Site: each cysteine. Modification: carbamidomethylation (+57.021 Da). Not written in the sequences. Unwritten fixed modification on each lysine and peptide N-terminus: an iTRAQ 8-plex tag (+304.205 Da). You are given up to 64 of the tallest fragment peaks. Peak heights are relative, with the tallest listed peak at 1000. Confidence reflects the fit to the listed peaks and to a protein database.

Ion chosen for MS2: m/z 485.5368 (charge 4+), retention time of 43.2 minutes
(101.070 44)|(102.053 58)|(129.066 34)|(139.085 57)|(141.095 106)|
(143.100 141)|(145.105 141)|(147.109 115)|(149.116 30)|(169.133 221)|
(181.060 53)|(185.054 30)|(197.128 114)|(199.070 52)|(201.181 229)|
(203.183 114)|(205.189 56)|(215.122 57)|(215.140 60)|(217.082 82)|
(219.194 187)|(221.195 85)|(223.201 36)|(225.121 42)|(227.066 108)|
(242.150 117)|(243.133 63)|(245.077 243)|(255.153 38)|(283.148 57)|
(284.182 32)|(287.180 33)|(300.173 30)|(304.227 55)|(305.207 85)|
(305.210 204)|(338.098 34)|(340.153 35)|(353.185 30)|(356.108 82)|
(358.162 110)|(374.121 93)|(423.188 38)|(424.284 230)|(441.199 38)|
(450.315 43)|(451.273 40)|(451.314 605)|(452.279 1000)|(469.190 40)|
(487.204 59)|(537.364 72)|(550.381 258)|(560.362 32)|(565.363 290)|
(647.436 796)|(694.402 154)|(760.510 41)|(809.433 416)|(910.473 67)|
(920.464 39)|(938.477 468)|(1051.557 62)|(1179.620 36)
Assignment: FIEDELQIPVK
Probability: 99%
Not ruled out: -
Theoretical neutral mass: 1938.1287 Da
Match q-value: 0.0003
Order not shown by the fragments: none
Annotated peaks:
452.279,b1
647.436,y3
451.314,y1
938.477,b5
809.433,b4
565.363,b2
550.381,y2
245.077,int ED
424.284,a1
169.133,int PV-CO
305.210,tag ion
694.402,b3
242.150,int LQ
197.128,int PV
358.162,int IED
227.066,int ED-H2O
374.121,int EDE
356.108,int EDE-H2O
217.082,int ED-CO
537.364,a2
910.473,a5
243.133,int IE
1051.557,b6
215.140,int IE-CO
487.204,int IEDE
102.053,imm(E)
101.070,imm(Q)
225.121,int IE-H2O
760.510,y4
920.464,b5-H2O
1179.620,b7

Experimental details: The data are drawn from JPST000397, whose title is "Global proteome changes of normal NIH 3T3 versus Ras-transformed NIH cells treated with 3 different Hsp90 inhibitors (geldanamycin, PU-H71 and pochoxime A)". This sample is of Mus musculus origin. Experimental condition: material: cultured fibroblast cells; time: 24 h treatment; medium: DMEM with 10% fetal bovine serum; mixed in run: normal NIH-3T3 and Ras-transformed NIH-3T3 cells treated with vehicle (DMSO), geldanamycin, PU-H71 or pochoxime A. Cleavage enzyme: trypsin. What were the spectra measured on? TripleTOF 5600.